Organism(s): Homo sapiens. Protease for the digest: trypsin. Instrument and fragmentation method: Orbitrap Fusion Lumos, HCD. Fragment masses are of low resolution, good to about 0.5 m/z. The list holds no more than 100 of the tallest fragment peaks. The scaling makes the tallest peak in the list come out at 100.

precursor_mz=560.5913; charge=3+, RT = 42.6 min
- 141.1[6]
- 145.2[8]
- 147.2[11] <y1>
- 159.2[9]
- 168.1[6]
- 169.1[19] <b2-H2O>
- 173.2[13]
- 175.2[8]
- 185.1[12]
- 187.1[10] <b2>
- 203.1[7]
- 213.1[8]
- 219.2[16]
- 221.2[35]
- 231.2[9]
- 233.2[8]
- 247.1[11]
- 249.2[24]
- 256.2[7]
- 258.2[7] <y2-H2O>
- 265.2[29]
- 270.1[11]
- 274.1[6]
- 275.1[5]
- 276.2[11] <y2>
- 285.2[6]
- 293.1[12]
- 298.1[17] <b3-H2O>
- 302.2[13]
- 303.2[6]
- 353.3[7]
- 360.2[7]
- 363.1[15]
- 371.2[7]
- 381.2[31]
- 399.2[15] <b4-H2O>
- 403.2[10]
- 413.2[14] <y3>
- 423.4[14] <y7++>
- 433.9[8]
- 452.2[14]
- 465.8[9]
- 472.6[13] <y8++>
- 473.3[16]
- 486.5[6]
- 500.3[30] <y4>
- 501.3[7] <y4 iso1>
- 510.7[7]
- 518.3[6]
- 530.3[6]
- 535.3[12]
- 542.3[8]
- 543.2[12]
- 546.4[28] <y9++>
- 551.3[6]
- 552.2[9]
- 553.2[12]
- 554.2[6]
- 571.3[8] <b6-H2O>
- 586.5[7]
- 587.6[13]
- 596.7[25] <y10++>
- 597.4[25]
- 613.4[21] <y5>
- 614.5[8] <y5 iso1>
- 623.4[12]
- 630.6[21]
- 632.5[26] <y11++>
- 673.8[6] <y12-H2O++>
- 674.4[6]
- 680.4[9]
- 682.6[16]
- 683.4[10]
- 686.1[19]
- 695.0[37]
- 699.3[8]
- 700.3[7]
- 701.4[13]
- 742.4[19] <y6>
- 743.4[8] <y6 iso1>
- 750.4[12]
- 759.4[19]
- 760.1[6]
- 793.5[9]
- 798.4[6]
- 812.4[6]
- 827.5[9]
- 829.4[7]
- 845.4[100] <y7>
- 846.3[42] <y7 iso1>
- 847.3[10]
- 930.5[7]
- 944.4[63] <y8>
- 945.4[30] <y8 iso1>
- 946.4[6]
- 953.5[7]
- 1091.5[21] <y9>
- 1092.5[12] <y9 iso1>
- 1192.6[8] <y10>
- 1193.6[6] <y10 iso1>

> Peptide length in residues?
Residue count: 15.

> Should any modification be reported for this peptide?
The answer is no.

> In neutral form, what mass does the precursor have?
Neutral mass: 1678.752 Da; formula: (m/z − 1.00728) × 3.

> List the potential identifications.
  EGETATFVCELSHEK: confident, 99%

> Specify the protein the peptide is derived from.
Titin (TTN, Q8WZ42), residues 12514 to 12528.

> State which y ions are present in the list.
y1, y2, y3, y4, y5, y6, y7, y8, y9, y10 and y11.

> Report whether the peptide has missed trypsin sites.
Missed cleavages: none.